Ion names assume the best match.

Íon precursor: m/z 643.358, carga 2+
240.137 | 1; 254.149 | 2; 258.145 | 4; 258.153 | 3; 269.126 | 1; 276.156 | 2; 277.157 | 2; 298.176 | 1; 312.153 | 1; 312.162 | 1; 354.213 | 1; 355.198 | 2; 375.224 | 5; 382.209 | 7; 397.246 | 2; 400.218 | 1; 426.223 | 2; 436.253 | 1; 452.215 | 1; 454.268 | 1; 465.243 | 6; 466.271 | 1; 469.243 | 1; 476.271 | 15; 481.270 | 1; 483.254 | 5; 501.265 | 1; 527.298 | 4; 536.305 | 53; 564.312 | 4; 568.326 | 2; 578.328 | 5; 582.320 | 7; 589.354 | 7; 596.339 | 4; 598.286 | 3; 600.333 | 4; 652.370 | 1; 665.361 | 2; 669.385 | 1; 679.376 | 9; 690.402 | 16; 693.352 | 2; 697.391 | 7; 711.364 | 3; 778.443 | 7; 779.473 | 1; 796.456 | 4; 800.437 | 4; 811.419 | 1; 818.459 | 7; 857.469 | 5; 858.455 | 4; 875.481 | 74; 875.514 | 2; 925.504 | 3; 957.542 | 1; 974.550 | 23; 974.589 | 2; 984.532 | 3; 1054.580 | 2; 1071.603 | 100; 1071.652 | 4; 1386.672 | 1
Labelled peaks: int. PVG 254.149; y2-18 258.145; y2 276.156; b3 312.153; y3 375.224; int. PVGQ 382.209; int. GQTI 400.218; y4 476.271; int. PVGQT 483.254; y10-18^2 527.298; y10^2 536.305; y5 589.354; int. PVGQTI 596.339; y6 690.402; y7 818.459; y8-18 857.469; y8-17 858.455; y8 875.481; y9 974.550; y10-17 1054.580; y10 1071.603
Candidate: DVPVGQTITVEK
Match confidence: 99%
Other contenders: none in contention
Calculated mass: 1284.6925 Da
Explained intensity: 75%
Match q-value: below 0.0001
Protein: trypsin (habp2, A0A674DU05)
Location: 446-457
Measured neutral mass: 1284.701 Da
Stretches of unproven order: D1-V2, E11-K12

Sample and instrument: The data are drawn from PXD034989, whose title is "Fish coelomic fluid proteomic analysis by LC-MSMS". Proteins were subjected to digestion with trypsin. Source instrument: timsTOF Pro.